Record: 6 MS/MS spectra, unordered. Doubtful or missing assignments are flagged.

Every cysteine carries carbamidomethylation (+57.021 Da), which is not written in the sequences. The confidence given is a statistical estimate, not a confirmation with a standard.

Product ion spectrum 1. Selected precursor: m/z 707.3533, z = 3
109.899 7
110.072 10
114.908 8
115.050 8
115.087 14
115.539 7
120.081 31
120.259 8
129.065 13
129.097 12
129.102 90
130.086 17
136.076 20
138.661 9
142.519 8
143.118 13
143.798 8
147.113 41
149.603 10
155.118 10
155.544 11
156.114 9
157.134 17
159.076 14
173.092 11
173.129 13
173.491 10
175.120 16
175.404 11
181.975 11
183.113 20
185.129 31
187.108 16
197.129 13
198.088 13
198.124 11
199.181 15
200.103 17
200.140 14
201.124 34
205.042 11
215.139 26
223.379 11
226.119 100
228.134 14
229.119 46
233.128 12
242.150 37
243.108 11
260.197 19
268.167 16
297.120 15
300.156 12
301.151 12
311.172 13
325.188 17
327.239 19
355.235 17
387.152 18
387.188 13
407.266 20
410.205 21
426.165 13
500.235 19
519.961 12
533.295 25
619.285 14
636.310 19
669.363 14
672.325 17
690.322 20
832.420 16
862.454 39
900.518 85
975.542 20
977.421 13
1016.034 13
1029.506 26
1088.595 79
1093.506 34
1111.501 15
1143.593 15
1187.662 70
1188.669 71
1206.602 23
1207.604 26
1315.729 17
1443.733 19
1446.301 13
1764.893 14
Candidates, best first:
- IDVGDITAQINM(ox)YDFFIK as its M+1 isotope (99%)
Fragment assignments: 147.11: y1 | 260.20: y2 | 407.27: y3 | 669.36: y5 | 832.42: y6 | 1093.51: y8 | 1206.60: y9 | 229.12: b2 | 500.24: b5 | 129.10: y1-H2O | 130.09: y1-NH3 | 1029.51: y8-CH4SO | 201.12: a2 | 120.08: immonium F | 136.08: immonium Y | 1207.60: y9 isotope

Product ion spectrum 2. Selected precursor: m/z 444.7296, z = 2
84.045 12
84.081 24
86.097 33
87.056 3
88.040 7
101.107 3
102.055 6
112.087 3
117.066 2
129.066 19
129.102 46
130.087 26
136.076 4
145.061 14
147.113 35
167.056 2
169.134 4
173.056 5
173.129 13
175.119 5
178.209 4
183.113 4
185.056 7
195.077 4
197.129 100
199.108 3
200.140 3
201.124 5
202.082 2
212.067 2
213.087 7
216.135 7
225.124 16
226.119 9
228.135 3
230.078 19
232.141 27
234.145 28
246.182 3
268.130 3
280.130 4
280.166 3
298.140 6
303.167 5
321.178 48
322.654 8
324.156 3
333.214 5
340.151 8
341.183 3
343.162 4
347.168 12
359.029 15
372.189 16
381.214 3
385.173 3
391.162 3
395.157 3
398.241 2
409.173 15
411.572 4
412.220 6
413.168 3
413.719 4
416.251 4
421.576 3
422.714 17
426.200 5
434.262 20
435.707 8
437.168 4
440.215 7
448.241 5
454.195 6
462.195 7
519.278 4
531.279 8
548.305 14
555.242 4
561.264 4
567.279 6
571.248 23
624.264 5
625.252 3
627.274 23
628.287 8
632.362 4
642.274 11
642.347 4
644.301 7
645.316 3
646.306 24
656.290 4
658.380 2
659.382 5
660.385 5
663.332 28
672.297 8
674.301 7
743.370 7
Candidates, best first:
- (pyro)-EIDNLSSK as its M+1 isotope (99%)
Fragment assignments: 147.11: y1 | 234.15: y2 | 321.18: y3 | 434.26: y4 | 548.31: y5 | 663.33: y6 | 225.12: b2 | 340.15: b3 | 454.20: b4 | 567.28: b5 | 129.10: y1-H2O | 130.09: y1-NH3 | 216.14: y2-H2O | 303.17: y3-H2O | 416.25: y4-H2O | 531.28: y5-NH3 | 645.32: y6-H2O | 646.31: y6-NH3 | 437.17: b4-NH3 | 84.05: a1 | 197.13: a2 | 426.20: a4 | 173.13: LS-CO internal | 183.11: LS-H2O internal | 200.14: NL-CO internal | 201.12: LS internal | 202.08: DN-CO internal | 228.14: NL internal | 230.08: DN internal | 343.16: IDN internal | 84.08: immonium K-NH3 | 86.10: immonium L/I | 87.06: immonium N | 88.04: immonium D | 101.11: immonium K | 102.06: immonium E

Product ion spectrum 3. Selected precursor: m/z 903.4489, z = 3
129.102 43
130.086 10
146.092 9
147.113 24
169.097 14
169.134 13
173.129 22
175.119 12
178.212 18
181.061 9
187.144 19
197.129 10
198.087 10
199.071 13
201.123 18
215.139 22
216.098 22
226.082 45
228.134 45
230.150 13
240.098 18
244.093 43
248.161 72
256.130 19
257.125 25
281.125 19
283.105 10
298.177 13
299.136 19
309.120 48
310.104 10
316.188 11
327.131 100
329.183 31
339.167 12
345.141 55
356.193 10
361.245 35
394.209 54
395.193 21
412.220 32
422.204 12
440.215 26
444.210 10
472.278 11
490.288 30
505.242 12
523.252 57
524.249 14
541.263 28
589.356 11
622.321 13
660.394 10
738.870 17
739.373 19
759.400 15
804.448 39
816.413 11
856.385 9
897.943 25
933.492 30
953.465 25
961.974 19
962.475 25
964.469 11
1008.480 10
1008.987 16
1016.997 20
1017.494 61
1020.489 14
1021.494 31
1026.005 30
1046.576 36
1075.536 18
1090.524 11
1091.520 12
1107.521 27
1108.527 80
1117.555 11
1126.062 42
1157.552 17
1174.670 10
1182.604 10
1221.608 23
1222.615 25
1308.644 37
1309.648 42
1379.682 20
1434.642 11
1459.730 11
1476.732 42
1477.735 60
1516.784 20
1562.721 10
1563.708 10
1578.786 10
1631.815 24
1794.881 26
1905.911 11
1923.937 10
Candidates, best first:
- (pyro)-ENTITVQQYDSN(deam)GTKLEGSAVEITK (85%)
- none of these (15%)
Fragment assignments: 147.11: y1 | 248.16: y2 | 361.25: y3 | 490.29: y4 | 589.36: y5 | 660.39: y6 | 804.45: y8 | 933.49: y9 | 1046.58: y10 | 1174.67: y11 | 226.08: b2 | 327.13: b3 | 440.22: b4 | 541.26: b5 | 129.10: y1-H2O | 130.09: y1-NH3 | 230.15: y2-H2O | 472.28: y4-H2O | 1516.78: y15-H2O | 1631.82: y16-H2O | 816.41: y16-H2O++ | 1794.88: y17-H2O | 897.94: y17-H2O++ | 1923.94: y18-NH3 | 961.97: y18-H2O++ | 1026.01: y19-H2O++ | 1075.54: y20-H2O++ | 1126.06: y21-H2O++ | 1182.60: y22-H2O++ | 309.12: b3-H2O | 310.10: b3-NH3 | 422.20: b4-H2O | 523.25: b5-H2O | 622.32: b6-H2O | 198.09: a2 | 299.14: a3 | 412.22: a4 | 173.13: TV-CO internal | 187.14: TI-CO internal | 197.13: TI-H2O internal | 201.12: TV internal | 215.14: TI internal | 216.10: NT internal | 228.13: VQ internal | 257.13: QQ internal | 298.18: TIT-H2O internal | 316.19: TIT internal | 329.18: NTI internal | 345.14: EGSA internal | 356.19: VQQ internal | 524.25: b5-H2O isotope | 962.48: y18-H2O++ isotope

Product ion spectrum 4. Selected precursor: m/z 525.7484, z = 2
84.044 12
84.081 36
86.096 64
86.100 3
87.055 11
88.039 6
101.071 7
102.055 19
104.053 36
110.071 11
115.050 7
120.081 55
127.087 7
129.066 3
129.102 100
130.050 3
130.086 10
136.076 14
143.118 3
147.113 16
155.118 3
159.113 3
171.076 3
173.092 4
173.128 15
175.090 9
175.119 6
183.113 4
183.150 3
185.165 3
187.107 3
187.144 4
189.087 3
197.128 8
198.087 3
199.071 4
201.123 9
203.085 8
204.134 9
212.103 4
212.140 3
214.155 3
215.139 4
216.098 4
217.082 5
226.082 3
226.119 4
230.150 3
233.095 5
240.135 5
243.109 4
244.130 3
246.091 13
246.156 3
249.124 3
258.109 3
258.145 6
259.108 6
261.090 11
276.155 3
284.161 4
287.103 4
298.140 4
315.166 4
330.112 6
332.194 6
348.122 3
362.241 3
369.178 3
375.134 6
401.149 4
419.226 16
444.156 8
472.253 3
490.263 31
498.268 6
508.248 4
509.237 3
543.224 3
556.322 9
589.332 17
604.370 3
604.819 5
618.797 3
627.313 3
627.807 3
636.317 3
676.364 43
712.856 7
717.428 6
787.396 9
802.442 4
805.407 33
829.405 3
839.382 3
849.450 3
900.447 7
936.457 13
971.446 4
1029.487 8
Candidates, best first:
- (ac)-AMESVASQGK as its M+1 isotope (90%)
Fragment assignments: 147.11: y1 | 204.13: y2 | 332.19: y3 | 419.23: y4 | 490.26: y5 | 589.33: y6 | 676.36: y7 | 805.41: y8 | 129.10: y1-H2O | 130.09: y1-NH3 | 187.11: y2-NH3 | 315.17: y3-NH3 | 472.25: y5-H2O | 787.40: y8-H2O | 240.14: SVA-H2O internal | 258.15: SVA internal | 330.11: MES-H2O internal | 348.12: MES internal | 84.04: immonium E-H2O | 84.08: immonium K-NH3 | 101.07: immonium Q | 102.06: immonium E | 104.05: immonium M

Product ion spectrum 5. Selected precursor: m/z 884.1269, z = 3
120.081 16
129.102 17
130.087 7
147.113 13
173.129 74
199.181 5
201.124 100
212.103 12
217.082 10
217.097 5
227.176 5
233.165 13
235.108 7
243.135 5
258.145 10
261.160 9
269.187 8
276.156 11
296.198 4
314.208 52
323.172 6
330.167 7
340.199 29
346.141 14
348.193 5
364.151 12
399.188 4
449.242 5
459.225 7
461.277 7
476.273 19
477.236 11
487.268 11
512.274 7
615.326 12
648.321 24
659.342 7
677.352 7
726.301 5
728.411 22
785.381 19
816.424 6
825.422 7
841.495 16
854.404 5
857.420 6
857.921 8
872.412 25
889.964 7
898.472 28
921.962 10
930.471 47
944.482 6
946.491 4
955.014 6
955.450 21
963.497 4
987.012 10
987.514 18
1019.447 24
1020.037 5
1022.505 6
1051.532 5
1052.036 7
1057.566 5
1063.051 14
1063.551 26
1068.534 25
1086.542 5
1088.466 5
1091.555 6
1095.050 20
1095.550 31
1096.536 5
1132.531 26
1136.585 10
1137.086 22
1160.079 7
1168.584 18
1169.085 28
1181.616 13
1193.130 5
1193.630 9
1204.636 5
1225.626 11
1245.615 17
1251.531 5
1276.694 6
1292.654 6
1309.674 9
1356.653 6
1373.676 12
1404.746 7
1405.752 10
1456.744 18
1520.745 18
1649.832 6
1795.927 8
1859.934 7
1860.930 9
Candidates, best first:
- SLLFSELPNKFQIIM(ox)SHGDSIEK as its M+1 isotope (99%)
Fragment assignments: 147.11: y1 | 276.16: y2 | 476.27: y4 | 648.32: y6 | 785.38: y7 | 872.41: y8 | 1019.45: y9 | 1132.53: y10 | 1245.62: y11 | 1373.68: y12 | 1520.75: y13 | 1859.93: y16 | 930.47: y16++ | 987.01: y17++ | 1051.53: y18++ | 1095.05: y19++ | 1168.58: y20++ | 201.12: b2 | 314.21: b3 | 461.28: b4 | 677.35: b6 | 1276.69: b11 | 1404.75: b12 | 129.10: y1-H2O | 130.09: y1-NH3 | 258.15: y2-H2O | 854.40: y8-H2O | 955.45: y9-CH4SO | 1068.53: y10-CH4SO | 1181.62: y11-CH4SO | 1309.67: y12-CH4SO | 1356.65: y12-NH3 | 1456.74: y13-CH4SO | 1795.93: y16-CH4SO | 898.47: y16-CH4SO++ | 921.96: y16-NH3++ | 955.01: y17-CH4SO++ | 1063.05: y19-CH4SO++ | 1086.54: y19-NH3++ | 1136.59: y20-CH4SO++ | 1160.08: y20-NH3++ | 296.20: b3-H2O | 659.34: b6-H2O | 173.13: a2 | 199.18: LL-CO internal | 212.10: PN internal | 217.08: SE internal | 217.10: FS-H2O internal | 227.18: LL internal | 233.17: LF-CO internal | 235.11: FS internal | 243.14: EL internal | 261.16: LF internal | 330.17: SEL internal | 340.20: PNK internal | 346.14: FSE-H2O internal | 348.19: LFS internal | 364.15: FSE internal | 477.24: LFSE internal | 487.27: PNKF internal | 615.33: PNKFQ internal | 728.41: PNKFQI internal | 120.08: immonium F | 987.51: y17++ isotope | 1052.04: y18++ isotope | 1063.55: y19-CH4SO++ isotope | 1095.55: y19++ isotope | 1137.09: y20-CH4SO++ isotope | 1169.09: y20++ isotope | 1405.75: b12 isotope | 1860.93: y16 isotope

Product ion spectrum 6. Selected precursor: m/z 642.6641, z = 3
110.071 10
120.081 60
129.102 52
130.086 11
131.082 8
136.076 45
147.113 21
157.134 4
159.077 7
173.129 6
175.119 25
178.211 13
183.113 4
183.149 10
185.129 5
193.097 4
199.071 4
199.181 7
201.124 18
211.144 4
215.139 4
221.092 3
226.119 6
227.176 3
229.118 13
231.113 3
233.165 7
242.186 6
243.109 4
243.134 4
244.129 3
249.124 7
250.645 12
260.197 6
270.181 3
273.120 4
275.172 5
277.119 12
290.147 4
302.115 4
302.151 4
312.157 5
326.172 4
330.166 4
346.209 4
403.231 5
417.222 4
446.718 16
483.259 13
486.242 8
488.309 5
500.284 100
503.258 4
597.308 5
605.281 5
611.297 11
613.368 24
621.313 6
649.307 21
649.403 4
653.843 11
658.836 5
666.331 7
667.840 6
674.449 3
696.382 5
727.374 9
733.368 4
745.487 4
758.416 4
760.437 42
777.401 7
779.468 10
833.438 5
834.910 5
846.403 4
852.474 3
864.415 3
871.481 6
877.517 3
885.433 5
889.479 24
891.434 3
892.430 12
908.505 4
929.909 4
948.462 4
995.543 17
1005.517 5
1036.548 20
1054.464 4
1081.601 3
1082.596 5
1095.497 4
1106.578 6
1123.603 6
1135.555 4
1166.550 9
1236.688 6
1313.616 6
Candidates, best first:
- IKNAN(deam)QGYFEFLPIDR (50%)
- IKN(deam)ANQGYFEFLPIDR (40%)
- IKNANQ(deam)GYFEFLPIDR (5%)
Fragment assignments for the leading candidate: 175.12: y1 | 290.15: y2 | 403.23: y3 | 500.28: y4 | 250.65: y4++ | 613.37: y5 | 760.44: y6 | 889.48: y7 | 1036.55: y8 | 242.19: b2 | 727.37: b7 | 1166.55: b10 | 1313.62: b11 | 273.12: y2-NH3 | 483.26: y4-NH3 | 183.15: LP-CO internal | 193.10: GY-CO internal | 201.12: ID-CO internal | 211.14: LP internal | 221.09: GY internal | 229.12: ID internal | 249.12: FE-CO internal | 277.12: FE internal | 326.17: PID internal | 120.08: immonium F | 136.08: immonium Y

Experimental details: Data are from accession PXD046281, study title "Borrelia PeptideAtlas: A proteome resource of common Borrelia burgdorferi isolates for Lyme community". Source organism: Borreliella burgdorferi.